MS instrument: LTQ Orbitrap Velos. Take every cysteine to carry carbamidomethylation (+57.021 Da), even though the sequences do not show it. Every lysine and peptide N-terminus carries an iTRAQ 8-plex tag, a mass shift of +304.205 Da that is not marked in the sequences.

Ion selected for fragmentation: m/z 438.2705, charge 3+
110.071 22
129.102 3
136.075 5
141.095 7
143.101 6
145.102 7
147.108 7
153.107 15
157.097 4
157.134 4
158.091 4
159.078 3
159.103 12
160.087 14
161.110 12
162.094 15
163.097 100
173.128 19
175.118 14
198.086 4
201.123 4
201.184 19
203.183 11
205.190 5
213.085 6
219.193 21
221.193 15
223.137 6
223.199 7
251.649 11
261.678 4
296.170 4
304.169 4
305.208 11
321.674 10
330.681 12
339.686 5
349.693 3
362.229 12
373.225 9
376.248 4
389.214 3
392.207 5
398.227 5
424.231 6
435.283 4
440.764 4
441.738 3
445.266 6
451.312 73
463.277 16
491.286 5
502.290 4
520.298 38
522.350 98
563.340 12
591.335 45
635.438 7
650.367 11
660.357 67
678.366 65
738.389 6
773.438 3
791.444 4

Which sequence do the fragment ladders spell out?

Precursor: m/z 438.2705; charge: 3+; neutral mass: 1311.790 Da.

We read the y series from the C-terminus, starting from water plus a proton (19.018):
y1 451.312: +432.294 = K(+304.21)
y2 522.350: +71.038 = A
y3 635.438: +113.088 = L/I
MH+ - last y ion: 677.36 = an unassigned stretch

Start at 1.007 (a proton) and follow the b series from the N-terminus:
b1 362.229: +361.222 = G with the terminal +304.21
b2 463.277: +101.048 = T
b3 520.298: +57.021 = G
b4 591.335: +71.037 = A
b5 678.366: +87.031 = S
b6 791.444: +113.078 = L/I
Step from the final b ion to the whole peptide (MH+ - H2O): 503.34 = possibly A + K(+304.21) (order not shown)

Peptide matched to the spectrum: GTGASIAK, computed mass 1311.797 Da. The mass differences alone cannot distinguish L from I.

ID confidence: 0.99
Ions assigned: int(TG) at 159.078 | int(SI-CO) at 173.128 | int(SI) at 201.123 | y2²⁺ at 261.678 | intact tag at 305.208 | b1 at 362.229 | a2 at 435.283 | b2-H2O at 445.266 | y1 at 451.312 | b2 at 463.277 | b3-H2O at 502.290 | b3 at 520.298 | y2 at 522.350 | a4 at 563.340 | b4 at 591.335 | y3 at 635.438 | a5 at 650.367 | b5-H2O at 660.357 | b5 at 678.366 | b6-H2O at 773.438 | b6 at 791.444